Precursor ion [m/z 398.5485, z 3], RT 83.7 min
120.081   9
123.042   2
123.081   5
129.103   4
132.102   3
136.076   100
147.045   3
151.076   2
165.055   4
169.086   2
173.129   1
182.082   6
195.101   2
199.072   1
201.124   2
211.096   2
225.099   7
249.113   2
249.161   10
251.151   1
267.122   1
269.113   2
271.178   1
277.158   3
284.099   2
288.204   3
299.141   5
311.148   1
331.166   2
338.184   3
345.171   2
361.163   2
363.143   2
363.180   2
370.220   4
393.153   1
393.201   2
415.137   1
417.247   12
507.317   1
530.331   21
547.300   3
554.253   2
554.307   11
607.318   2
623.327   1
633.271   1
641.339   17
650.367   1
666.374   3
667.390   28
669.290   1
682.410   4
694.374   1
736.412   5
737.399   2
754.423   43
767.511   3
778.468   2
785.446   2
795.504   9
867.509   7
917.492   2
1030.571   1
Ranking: {"YYLSHLERI": 0.99}
Modifications: none; Elemental formula: C56H84N14O15; Error: -0.3 ppm; Share of listed intensity explained: 66%; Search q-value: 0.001; From protein: Guanine nucleotide-binding protein subunit alpha-15 (GNA15, P30679); Position in protein: 162-170; Residues the ladder does not order: none
Peak annotations:
120.081   9 ?
123.042   2 ?
123.081   5 ?
129.103   4 ?
132.102   3 y1
136.076   100 immonium Y
147.045   3 ?
151.076   2 ?
165.055   4 ?
169.086   2 ?
173.129   1 int(LS-CO)
182.082   6 ?
195.101   2 ?
199.072   1 ?
201.124   2 int(LS)
211.096   2 ?
225.099   7 int(SH)
249.113   2 ?
249.161   10 int(YL-CO)
251.151   1 int(HL)
267.122   1 ?
269.113   2 ?
271.178   1 y2-NH3
277.158   3 int(YL)
284.099   2 ?
288.204   3 y2
299.141   5 a2
311.148   1 ?
331.166   2 ?
338.184   3 int(LSH)
345.171   2 ?
361.163   2 ?
363.143   2 ?
363.180   2 ?
370.220   4 ?
393.153   1 ?
393.201   2 ?
415.137   1 ?
417.247   12 y3
507.317   1 ?
530.331   21 y4
547.300   3 ?
554.253   2 ?
554.307   11 ?
607.318   2 ?
623.327   1 ?
633.271   1 ?
641.339   17 ?
650.367   1 y5-NH3
666.374   3 ?
667.390   28 y5
669.290   1 ?
682.410   4 ?
694.374   1 ?
736.412   5 y6-H2O
737.399   2 y6-NH3
754.423   43 y6
767.511   3 ?
778.468   2 ?
785.446   2 ?
795.504   9 ?
867.509   7 y7
917.492   2 ?
1030.571   1 y8

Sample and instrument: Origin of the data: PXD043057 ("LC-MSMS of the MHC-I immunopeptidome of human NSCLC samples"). The sample derives from Homo sapiens. Enzyme: none (no digestion step). The mass spectrometer used for acquisition was orbitrap.